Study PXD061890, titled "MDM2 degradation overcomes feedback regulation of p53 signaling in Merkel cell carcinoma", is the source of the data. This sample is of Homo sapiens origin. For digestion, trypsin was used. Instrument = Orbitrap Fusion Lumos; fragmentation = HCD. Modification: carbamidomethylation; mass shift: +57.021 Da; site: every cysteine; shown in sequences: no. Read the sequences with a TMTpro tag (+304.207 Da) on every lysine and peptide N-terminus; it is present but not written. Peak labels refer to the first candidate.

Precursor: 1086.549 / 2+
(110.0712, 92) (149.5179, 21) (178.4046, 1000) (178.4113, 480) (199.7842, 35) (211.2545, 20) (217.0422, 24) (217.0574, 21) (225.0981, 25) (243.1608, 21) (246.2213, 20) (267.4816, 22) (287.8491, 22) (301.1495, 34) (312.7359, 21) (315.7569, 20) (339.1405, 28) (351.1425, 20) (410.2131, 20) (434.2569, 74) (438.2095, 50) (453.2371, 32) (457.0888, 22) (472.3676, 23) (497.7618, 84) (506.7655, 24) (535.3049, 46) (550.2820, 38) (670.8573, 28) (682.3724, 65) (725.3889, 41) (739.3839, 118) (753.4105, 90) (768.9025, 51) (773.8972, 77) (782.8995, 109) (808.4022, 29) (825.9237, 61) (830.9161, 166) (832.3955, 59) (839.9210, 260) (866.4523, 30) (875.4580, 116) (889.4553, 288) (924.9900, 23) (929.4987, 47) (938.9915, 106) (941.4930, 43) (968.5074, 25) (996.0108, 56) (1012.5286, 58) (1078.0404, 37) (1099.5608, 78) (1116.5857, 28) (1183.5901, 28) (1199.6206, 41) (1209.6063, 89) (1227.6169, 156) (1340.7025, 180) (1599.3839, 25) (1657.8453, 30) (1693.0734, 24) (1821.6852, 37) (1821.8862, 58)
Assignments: 110.0712 (imm H); 225.0981 (internal HS); 301.1495 (internal SNV); 339.1405 (internal HSN); 434.2569 (b1); 438.2095 (internal HSNV); 535.3049 (b2); 682.3724 (b3); 739.3839 (b11²⁺); 753.4105 (b4); 773.8972 (b12-H2O²⁺); 782.8995 (b12²⁺); 830.9161 (b13-H2O²⁺); 832.3955 (y7); 839.9210 (b13²⁺); 889.4553 (b14²⁺); 938.9915 (b15²⁺); 941.4930 (b6); 996.0108 (b16²⁺); 1012.5286 (b7); 1078.0404 (p-NH3²⁺); 1099.5608 (b8); 1199.6206 (a9); 1209.6063 (b9-H2O); 1227.6169 (b9); 1340.7025 (b10)
Top hit: ETFASTASQLHSNVVNY (0.99)
Molecular formula: C89[13C]7H147N23[15N]2O32 | Calculated monoisotopic mass: 2171.0820 Da | Matched intensity: 48% | Bonds covered: 15 of 16 | From protein: Aminopeptidase B (RNPEP, Q9H4A4) | Residues: 624-640 | Organism: Homo sapiens | Neutral mass: 2171.083 Da | Termini: one end was not made by the enzyme